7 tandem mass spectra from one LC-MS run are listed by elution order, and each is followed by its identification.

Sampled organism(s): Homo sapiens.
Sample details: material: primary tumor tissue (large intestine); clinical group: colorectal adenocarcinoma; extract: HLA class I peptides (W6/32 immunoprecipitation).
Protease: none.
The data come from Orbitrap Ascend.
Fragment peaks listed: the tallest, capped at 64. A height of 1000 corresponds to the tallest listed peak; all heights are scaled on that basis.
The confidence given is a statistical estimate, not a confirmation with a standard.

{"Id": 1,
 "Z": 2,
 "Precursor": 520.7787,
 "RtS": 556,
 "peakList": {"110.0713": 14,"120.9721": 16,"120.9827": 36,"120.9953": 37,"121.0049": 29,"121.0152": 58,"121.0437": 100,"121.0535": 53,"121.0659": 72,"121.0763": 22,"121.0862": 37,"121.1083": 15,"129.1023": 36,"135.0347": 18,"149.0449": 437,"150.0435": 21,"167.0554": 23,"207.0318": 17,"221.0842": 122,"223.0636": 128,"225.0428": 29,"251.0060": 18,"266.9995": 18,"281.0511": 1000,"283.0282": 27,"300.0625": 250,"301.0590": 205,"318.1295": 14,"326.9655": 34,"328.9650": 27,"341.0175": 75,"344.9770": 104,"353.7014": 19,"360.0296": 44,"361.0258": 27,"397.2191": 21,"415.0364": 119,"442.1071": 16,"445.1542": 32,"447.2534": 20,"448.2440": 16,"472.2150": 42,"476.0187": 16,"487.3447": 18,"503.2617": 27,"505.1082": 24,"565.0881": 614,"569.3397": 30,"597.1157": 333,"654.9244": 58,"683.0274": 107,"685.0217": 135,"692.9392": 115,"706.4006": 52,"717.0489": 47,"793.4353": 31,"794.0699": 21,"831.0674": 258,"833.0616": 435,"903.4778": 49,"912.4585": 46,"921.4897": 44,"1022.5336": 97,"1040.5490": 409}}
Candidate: KAQQIHSQT - 0.90
PTMs: none; Molecular formula: C43H73N15O15; Monoisotopic mass: 1039.5411 Da; Precursor error: +1.7 ppm; Cleavages seen: 5 of 8; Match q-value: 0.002; Source protein: Desmoplakin (DSP, P15924); Measured neutral mass: 1039.543 Da
Fragment annotation: 110.0713: imm H; 318.1295: y3-NH3; 353.7014: b6++; 397.2191: b7++; 472.2150: y4; 569.3397: b5; 706.4006: b6; 793.4353: b7; 903.4778: b8-H2O; 912.4585: y8; 921.4897: b8; 1040.5490: precursor

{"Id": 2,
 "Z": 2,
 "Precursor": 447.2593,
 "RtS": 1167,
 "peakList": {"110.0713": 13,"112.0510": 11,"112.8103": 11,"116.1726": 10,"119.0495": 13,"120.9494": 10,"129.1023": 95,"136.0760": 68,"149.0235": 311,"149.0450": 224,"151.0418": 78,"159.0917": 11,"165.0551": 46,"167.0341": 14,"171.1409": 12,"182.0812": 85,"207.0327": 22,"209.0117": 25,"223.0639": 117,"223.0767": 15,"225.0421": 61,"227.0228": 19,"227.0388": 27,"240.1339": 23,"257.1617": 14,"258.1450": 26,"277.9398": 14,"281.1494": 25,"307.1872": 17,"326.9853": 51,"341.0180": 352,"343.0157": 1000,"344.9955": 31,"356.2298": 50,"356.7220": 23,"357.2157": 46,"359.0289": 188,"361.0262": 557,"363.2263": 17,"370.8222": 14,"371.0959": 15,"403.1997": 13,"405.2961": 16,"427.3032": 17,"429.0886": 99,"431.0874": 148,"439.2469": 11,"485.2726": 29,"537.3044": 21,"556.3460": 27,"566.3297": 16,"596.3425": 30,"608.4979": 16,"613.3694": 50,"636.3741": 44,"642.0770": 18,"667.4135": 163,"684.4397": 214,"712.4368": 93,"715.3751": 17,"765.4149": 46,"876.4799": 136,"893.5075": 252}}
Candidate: KEVKGAVY - 0.90
PTMs: none; Molecular formula: C41H68N10O12; Monoisotopic mass: 892.5018 Da; Precursor error: +2.5 ppm; Cleavages seen: 5 of 7; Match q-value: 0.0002; Source protein: DNA damage-binding protein 1 (DDB1, Q16531); Measured neutral mass: 892.504 Da
Fragment annotation: 136.0760: imm Y; 182.0812: y1; 240.1339: b2-H2O; 258.1450: b2; 281.1494: y2; 307.1872: b6++; 356.7220: b7++; 357.2157: b3; 537.3044: y5; 596.3425: b6-NH3; 613.3694: b6; 636.3741: y6; 684.4397: a7; 712.4368: b7; 765.4149: y7; 893.5075: precursor

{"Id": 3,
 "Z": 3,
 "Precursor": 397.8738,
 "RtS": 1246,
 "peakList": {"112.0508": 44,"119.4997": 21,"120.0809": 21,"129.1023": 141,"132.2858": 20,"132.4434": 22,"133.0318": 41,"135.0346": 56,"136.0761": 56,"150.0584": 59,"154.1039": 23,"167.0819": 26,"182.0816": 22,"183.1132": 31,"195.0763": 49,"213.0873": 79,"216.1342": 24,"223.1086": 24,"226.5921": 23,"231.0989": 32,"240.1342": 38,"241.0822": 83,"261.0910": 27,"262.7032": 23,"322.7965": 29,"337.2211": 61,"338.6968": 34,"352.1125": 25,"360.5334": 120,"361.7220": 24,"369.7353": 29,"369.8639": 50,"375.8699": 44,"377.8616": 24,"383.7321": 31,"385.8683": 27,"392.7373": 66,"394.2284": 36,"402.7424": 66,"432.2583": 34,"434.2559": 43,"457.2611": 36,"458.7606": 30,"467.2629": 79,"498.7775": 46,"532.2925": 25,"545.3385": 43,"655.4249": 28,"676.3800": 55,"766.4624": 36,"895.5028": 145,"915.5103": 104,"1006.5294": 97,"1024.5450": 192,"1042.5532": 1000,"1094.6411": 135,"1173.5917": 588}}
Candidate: EEEKLRKEM - 0.99
PTMs: none; Molecular formula: C49H86N14O18S; Monoisotopic mass: 1190.5965 Da; Precursor error: +2.6 ppm; Cleavages seen: 5 of 8; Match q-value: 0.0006; Source protein: Unconventional myosin-VIIa (MYO7A, Q13402); Measured neutral mass: 1190.600 Da
Fragment annotation: 150.0584: y1; 231.0989: a2; 241.0822: b2-H2O; 261.0910: y2-H2O; 338.6968: y5++; 394.2284: y6-NH3++; 402.7424: y6++; 457.2611: b7++; 467.2629: y7++; 676.3800: y5; 895.5028: b7-H2O; 915.5103: y7-H2O; 1024.5450: b8-H2O; 1042.5532: b8

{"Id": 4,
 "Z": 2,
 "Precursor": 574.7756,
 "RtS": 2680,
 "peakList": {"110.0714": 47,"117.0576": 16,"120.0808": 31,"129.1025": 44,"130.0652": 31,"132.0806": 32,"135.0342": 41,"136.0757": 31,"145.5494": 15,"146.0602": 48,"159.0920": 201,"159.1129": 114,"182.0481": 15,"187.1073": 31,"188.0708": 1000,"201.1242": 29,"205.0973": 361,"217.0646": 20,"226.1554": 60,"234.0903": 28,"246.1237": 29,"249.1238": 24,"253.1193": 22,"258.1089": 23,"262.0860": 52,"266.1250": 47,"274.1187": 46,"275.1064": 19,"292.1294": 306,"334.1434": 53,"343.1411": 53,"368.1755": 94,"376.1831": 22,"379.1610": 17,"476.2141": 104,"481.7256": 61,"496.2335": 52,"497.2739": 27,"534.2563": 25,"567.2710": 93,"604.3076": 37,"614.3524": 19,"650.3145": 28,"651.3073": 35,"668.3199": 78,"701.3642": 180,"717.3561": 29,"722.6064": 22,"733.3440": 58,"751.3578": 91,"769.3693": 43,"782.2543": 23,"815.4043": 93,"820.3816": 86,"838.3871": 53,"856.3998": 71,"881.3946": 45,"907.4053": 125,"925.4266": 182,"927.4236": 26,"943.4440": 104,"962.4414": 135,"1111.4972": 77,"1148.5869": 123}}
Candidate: SVM(+15.99)NPKPSSW - 0.99
PTMs: oxidation on M3; Molecular formula: C50H77N13O16S; Monoisotopic mass: 1147.5332 Da; Precursor error: +3.0 ppm; Cleavages seen: 8 of 9; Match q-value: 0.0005; Source protein: WW domain-containing transcription regulator protein 1 (WWTR1, Q9GZV5); Measured neutral mass: 1147.537 Da
Fragment annotation: 159.0920: imm W; 159.1129: a2; 187.1073: b2; 205.0973: y1; 274.1187: y2-H2O; 292.1294: y2; 334.1434: b3; 379.1610: y3; 476.2141: y4; 481.7256: y8++; 497.2739: internal PKPSS; 604.3076: y5; 701.3642: y6; 815.4043: y7; 927.4236: b9-NH3; 962.4414: y8
Probable second peptide in the scan: MVHQATTSSW (2+), giving 368.1755: b3; 496.2335: b4; 567.2710: b5; 668.3199: b6; 769.3693: b7; 856.3998: b8

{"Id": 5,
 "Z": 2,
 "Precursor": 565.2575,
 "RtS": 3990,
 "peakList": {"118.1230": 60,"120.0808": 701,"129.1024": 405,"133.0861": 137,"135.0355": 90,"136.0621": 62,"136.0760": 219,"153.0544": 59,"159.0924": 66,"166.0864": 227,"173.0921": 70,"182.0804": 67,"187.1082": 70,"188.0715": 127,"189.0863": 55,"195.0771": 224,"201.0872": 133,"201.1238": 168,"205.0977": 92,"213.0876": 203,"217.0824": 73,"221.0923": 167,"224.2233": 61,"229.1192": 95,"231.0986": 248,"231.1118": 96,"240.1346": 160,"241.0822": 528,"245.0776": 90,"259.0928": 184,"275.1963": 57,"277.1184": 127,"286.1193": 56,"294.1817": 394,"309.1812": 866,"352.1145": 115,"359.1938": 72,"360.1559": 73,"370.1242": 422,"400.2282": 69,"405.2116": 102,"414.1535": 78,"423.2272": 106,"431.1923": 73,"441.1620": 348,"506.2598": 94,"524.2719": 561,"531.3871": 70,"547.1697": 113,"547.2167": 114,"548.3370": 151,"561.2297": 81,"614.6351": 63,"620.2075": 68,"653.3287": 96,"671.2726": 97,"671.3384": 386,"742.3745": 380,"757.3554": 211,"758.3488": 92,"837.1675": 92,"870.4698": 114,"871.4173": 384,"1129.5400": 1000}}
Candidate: EEEAFTEKF - 0.99
PTMs: none; Molecular formula: C51H72N10O19; Monoisotopic mass: 1128.4975 Da; Precursor error: +2.6 ppm; Cleavages seen: 7 of 8; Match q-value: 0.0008; Source protein: Oxidation resistance protein 1 (OXR1, Q8N573); Measured neutral mass: 1128.500 Da
Fragment annotation: 120.0808: imm F; 166.0864: y1; 173.0921: internal EA-CO; 201.0872: internal EA; 231.0986: a2; 241.0822: b2-H2O; 259.0928: b2; 294.1817: y2; 359.1938: internal TEK; 370.1242: b3-H2O; 405.2116: y3-H2O; 423.2272: y3; 441.1620: b4-H2O; 506.2598: y4-H2O; 524.2719: y4; 653.3287: y5-H2O; 671.3384: y5; 742.3745: y6; 871.4173: y7

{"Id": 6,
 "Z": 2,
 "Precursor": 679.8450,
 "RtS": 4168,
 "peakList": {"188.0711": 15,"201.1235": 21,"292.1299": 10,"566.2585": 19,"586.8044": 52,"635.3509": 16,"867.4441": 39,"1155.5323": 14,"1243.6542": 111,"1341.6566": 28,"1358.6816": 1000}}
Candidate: DLNPRRDISSW - 0.90
PTMs: none; Molecular formula: C58H91N19O19; Monoisotopic mass: 1357.6739 Da; Precursor error: +1.2 ppm; Cleavages seen: 3 of 10; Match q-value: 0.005; Source protein: CDGSH iron-sulfur domain-containing protein 3, mitochondrial (CISD3, P0C7P0); Measured neutral mass: 1357.675 Da
Fragment annotation: 201.1235: a2; 292.1299: y2; 867.4441: b7; 1243.6542: y10; 1358.6816: precursor

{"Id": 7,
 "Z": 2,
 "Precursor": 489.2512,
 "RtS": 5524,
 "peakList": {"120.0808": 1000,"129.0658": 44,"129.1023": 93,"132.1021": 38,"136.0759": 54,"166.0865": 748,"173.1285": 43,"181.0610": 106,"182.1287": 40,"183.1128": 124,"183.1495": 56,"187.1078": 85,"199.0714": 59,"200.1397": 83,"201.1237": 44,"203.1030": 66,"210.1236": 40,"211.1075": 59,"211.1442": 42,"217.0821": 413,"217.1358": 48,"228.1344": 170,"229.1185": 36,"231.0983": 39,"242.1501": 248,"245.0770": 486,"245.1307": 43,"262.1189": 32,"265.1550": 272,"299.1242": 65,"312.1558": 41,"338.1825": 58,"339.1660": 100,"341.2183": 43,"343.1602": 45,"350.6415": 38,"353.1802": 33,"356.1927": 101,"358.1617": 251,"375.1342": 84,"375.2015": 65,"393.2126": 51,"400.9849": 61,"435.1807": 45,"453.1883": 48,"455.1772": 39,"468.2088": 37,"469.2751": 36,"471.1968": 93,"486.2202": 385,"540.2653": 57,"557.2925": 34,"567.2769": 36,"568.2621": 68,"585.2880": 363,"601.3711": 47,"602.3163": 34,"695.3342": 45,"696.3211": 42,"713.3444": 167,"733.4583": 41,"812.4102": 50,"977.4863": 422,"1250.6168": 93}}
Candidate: DEIQVQVF - 0.99
PTMs: none; Molecular formula: C44H68N10O15; Monoisotopic mass: 976.4866 Da; Precursor error: +1.3 ppm; Cleavages seen: 6 of 7; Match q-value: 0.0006; Source protein: Nuclear pore membrane glycoprotein 210 (NUP210, Q8TEM1); Measured neutral mass: 976.488 Da
Fragment annotation: 120.0808: imm F; 166.0865: y1; 200.1397: internal QV-CO; 217.0821: a2; 228.1344: internal QV; 242.1501: internal IQ; 245.0770: b2; 265.1550: y2; 341.2183: internal IQV; 356.1927: internal QVQ; 358.1617: b3; 375.2015: y3-H2O; 393.2126: y3; 468.2088: b4-H2O; 469.2751: internal IQVQ; 486.2202: b4; 557.2925: a5; 567.2769: b5-H2O; 568.2621: b5-NH3; 585.2880: b5; 695.3342: b6-H2O; 696.3211: b6-NH3; 713.3444: b6; 812.4102: b7